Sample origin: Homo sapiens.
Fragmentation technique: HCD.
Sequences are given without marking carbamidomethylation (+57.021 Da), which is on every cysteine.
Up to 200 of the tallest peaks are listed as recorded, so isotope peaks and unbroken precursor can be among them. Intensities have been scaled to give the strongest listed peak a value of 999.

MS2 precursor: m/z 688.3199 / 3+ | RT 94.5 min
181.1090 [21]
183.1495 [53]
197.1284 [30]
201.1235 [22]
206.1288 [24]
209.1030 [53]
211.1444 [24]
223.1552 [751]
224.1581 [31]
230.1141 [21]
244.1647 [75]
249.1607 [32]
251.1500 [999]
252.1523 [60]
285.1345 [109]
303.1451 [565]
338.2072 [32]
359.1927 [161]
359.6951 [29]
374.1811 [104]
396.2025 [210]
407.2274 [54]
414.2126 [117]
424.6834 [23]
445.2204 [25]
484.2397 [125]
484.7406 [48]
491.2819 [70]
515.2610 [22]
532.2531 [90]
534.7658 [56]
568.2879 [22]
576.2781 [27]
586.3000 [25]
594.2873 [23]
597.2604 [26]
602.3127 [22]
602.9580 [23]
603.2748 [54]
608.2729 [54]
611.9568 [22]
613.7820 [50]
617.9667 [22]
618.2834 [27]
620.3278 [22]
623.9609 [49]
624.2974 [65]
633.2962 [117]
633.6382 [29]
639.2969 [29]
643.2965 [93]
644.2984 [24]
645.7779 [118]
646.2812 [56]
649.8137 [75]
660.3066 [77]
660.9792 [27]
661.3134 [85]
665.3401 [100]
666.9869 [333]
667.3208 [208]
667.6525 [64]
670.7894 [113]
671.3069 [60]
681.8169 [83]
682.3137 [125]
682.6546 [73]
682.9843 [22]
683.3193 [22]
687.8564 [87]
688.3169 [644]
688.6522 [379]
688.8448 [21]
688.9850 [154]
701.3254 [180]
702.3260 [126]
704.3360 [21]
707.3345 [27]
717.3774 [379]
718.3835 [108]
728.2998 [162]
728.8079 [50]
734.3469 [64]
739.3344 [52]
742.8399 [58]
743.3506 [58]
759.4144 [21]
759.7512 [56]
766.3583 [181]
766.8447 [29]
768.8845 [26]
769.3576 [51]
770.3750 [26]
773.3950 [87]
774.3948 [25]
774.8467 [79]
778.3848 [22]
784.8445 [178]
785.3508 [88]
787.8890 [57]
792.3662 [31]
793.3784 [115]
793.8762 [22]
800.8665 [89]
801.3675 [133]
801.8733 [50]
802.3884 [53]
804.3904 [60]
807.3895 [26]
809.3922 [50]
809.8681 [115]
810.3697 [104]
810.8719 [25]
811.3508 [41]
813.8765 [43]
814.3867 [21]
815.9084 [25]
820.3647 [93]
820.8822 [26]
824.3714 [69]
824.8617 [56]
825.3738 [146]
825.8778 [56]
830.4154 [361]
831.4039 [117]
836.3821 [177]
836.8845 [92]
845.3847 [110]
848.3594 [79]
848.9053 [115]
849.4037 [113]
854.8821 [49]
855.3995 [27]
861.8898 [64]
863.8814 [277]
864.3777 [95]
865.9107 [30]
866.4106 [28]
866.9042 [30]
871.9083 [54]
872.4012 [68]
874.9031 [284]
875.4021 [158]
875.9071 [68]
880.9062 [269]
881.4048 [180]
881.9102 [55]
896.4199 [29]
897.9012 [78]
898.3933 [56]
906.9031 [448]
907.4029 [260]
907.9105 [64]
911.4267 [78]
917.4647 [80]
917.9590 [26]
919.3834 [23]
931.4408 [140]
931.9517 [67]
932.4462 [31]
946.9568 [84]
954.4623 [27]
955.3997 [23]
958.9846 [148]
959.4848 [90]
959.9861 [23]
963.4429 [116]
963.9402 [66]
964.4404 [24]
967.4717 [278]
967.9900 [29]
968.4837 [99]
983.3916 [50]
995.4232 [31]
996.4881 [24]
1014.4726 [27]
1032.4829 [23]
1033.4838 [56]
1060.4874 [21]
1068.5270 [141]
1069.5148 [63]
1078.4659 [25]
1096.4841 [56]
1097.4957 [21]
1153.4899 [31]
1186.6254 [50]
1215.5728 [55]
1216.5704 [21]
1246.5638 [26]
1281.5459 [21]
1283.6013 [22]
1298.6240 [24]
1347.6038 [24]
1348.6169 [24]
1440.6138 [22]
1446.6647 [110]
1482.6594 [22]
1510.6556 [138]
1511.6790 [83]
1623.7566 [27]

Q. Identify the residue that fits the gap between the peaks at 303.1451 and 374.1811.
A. The match is alanine (A): gap 71.0360, residue mass 71.0371.

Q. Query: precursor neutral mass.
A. First m/z − 1.00728, then × 3: 2061.938 Da.

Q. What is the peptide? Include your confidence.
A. HLYTADM(ox)FTHGIQSAAHF 0.99

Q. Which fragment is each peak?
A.
- 181.1090: internal AH-28
- 209.1030: internal AH
- 223.1552: a2
- 224.1581: a2 iso1
- 230.1141: internal SAA
- 251.1500: b2
- 252.1523: b2 iso1
- 285.1345: y2-18
- 303.1451: y2
- 374.1811: y3
- 396.2025: b3-18
- 414.2126: b3
- 424.6834: b7^2
- 445.2204: y4
- 484.2397: y9^2
- 484.7406: y9^2 iso1
- 515.2610: b4
- 532.2531: y5
- 534.7658: y10^2
- 568.2879: b5-18
- 586.3000: b5
- 608.2729: b10-18^2
- 645.7779: b11^2
- 646.2812: b11^2 iso1
- 649.8137: y12-64^2
- 660.3066: y6
- 666.9869: p-64^3
- 667.3208: p-64^3 iso1
- 667.6525: p-64^3 iso2
- 681.8169: y12^2
- 682.3137: p-18^3
- 682.6546: p-18^3 iso1
- 682.9843: p-18^3 iso2
- 683.3193: p-18^3 iso3
- 688.3169: p^3
- 688.6522: p^3 iso1
- 688.9850: p^3 iso2
- 701.3254: b6
- 702.3260: b6 iso1
- 707.3345: y13-64^2
- 739.3344: y13^2
- 766.3583: b13^2
- 773.3950: y7
- 774.3948: y7 iso1
- 774.8467: y14^2
- 800.8665: b14-18^2
- 801.3675: b14-18^2 iso1
- 801.8733: b14-18^2 iso2
- 809.8681: b14^2
- 810.3697: b14^2 iso1
- 810.8719: b14^2 iso2
- 820.3647: a7
- 825.3738: y15^2
- 825.8778: y15^2 iso1
- 830.4154: y8
- 836.3821: b15-18^2
- 836.8845: b15-18^2 iso1
- 845.3847: b15^2
- 848.3594: b7
- 871.9083: b16-18^2
- 872.4012: b16-17^2
- 874.9031: y16-64^2
- 875.4021: y16-64^2 iso1
- 875.9071: y16-64^2 iso2
- 880.9062: b16^2
- 881.4048: b16^2 iso1
- 881.9102: b16^2 iso2
- 897.9012: y16-18^2
- 906.9031: y16^2
- 907.4029: y16^2 iso1
- 907.9105: y16^2 iso2
- 931.4408: y17-64^2
- 963.4429: y17^2
- 963.9402: y17^2 iso1
- 964.4404: y17^2 iso2
- 967.4717: y9
- 968.4837: y9 iso1
- 995.4232: b8
- 1032.4829: b9-64
- 1068.5270: y10
- 1078.4659: b9-18
- 1096.4841: b9
- 1097.4957: b9 iso1
- 1215.5728: y11
- 1216.5704: y11 iso1
- 1298.6240: y12-64

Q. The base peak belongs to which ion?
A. The ion b2 gives the peak at m/z 251.1500; it corresponds to the first 2 residues (HL), charge 1+.

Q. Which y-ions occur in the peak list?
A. y2, y3, y4, y5, y6, y7, y8, y9, y10, y11, y12, y13, y14, y15, y16 and y17.

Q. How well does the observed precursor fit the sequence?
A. m/z (calc) = 688.3195; error = +0.6 ppm.

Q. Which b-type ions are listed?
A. b2, b3, b4, b5, b6, b7, b8, b9, b11, b13, b14, b15 and b16.